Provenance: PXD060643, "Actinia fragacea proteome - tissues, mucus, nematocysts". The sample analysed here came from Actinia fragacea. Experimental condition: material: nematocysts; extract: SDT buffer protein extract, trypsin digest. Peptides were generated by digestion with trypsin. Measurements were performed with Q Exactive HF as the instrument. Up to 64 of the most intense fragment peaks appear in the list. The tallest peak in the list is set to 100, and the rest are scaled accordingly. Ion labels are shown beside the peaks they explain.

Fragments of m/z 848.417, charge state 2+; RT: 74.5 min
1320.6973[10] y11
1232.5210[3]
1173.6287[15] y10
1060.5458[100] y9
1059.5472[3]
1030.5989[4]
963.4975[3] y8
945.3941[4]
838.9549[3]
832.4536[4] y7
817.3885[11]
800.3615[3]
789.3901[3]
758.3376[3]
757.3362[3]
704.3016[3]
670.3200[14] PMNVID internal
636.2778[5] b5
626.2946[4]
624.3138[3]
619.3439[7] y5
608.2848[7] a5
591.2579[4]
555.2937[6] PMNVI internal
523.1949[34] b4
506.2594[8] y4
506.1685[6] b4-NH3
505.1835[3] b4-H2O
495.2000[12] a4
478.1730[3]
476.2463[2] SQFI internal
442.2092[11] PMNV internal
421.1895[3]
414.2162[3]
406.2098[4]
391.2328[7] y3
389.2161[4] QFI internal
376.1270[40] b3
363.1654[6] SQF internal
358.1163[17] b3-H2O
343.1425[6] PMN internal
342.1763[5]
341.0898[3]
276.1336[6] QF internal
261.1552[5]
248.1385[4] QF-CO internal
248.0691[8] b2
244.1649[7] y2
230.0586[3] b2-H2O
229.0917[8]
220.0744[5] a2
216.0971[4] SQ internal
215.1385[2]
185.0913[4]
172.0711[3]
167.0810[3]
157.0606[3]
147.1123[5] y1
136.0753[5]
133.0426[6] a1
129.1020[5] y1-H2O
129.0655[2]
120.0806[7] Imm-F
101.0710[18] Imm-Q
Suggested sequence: C(cam)SQFIPMNVIDFPK, 0.99
Molecular formula: C77H118N18O21S2 | Calculated monoisotopic mass: 1694.8160 Da | Bonds covered: 11 of 13 | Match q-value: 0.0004 | From protein: 10-formyltetrahydrofolate dehydrogenase (LOC116305890, A0A6P8IXC6) | Location: 111-124 | Specificity: one end was not made by the enzyme